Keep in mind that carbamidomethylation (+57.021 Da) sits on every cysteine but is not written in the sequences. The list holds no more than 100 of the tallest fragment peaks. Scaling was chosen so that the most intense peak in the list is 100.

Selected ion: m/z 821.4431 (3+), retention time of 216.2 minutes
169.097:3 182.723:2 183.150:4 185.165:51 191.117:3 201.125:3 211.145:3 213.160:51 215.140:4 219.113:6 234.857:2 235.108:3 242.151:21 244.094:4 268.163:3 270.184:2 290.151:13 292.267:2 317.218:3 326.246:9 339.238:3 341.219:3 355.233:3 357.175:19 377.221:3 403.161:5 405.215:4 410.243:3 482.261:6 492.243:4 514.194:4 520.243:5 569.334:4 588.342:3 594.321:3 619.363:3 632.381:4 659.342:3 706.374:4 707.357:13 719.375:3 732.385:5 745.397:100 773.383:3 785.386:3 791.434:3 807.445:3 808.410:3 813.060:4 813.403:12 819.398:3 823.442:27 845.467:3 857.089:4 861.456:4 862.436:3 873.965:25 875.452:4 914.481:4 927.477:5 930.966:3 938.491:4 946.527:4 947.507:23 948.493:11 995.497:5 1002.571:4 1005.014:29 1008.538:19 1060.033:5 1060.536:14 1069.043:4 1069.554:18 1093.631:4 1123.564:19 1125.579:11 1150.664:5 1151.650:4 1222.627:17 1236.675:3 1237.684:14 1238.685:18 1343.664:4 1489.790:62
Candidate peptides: {"VILQDFTGVPAVVDFAAMRDAVK": "confident"}
PTMs: none
Molecular formula: C112H180N28O32S
Theoretical neutral mass: 2461.3039 Da
Explained intensity: 70%
Annotated peaks: internal PA (169.097), a2+ (185.165), internal FA-CO (191.117), b2+ (213.160), internal FA (219.113), internal LQ (242.151), internal QD (244.094), internal AVV (270.184), internal FAA (290.151), y3+ (317.218), b3+ (326.246), internal ILQ (355.233), internal LQD (357.175), internal FTGV (405.215), internal PAVVD (482.261), b5+ (569.334), y5+ (588.342), y6+ (719.375), y14++ (745.397), y7-NH3+ (773.383), y16++ (823.442), y8+ (861.456), y17++ (873.965), y18-H2O++ (938.491), y18++ (947.507), y19++ (1005.014), y9+ (1008.538), y20-H2O++ (1060.033), y20-NH3++ (1060.536), y20++ (1069.043), y10+ (1123.564), y21++ (1125.579), y11+ (1222.627), y14+ (1489.790)

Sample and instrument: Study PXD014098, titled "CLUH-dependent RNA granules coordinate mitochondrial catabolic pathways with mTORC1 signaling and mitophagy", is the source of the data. Material from Mus musculus was analysed. The sample: material: primary hepatocytes; genotype: liver-specific Cluh knockout. The digestion used trypsin. Fragmentation by HCD; spectra measured on Q Exactive.